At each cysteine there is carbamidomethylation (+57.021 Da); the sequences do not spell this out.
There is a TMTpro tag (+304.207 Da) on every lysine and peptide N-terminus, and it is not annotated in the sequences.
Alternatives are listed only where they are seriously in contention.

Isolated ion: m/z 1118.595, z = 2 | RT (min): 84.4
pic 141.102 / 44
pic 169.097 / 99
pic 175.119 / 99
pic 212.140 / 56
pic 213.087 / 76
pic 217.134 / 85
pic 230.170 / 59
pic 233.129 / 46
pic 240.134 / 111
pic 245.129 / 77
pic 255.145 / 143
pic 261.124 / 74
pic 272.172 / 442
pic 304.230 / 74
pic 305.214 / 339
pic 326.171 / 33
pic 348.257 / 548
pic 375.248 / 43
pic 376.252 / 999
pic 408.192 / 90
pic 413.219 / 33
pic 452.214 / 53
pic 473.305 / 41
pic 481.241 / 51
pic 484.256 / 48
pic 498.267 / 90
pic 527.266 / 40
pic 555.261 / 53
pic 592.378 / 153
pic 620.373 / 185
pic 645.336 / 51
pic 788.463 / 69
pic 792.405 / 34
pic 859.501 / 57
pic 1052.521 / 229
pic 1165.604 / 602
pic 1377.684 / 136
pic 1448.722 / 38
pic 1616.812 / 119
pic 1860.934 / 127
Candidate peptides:
#1 APFPAAPDIPYFFPEPR	99%
Mods: only the fixed ones | Bond coverage: 12 of 16 | Taxon: Rattus norvegicus
Annotated peaks: 376.252 b1; 1165.604 y9; 348.257 a1; 272.172 y2; 305.214 whole tag; 1052.521 y8; 620.373 b3; 592.378 a3; 255.145 y2-NH3; 1377.684 y11; 1860.934 y16; 1616.812 y14; 240.134 internal-PAA; 169.097 internal-PA; 175.119 y1; 408.192 internal-PYF; 498.267 y4; 217.134 internal-PF-CO; 245.129 internal-PF; 213.087 internal-PD; 261.124 internal-PY; 788.463 b5; 859.501 b6; 555.261 internal-PYFF; 452.214 internal-PAAPD; 481.241 y4-NH3; 645.336 y5; 484.256 internal-PFPAA; 233.129 internal-PY-CO; 141.102 internal-PA-CO; 473.305 b2; 1448.722 y12; 792.405 y6; 326.171 internal-PDI; 413.219 internal-PFPA

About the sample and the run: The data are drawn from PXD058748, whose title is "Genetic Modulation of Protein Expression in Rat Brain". The biological material was derived from Rattus norvegicus. Cleavage enzyme: trypsin. MS instrument: Orbitrap Fusion | fragmentation: HCD.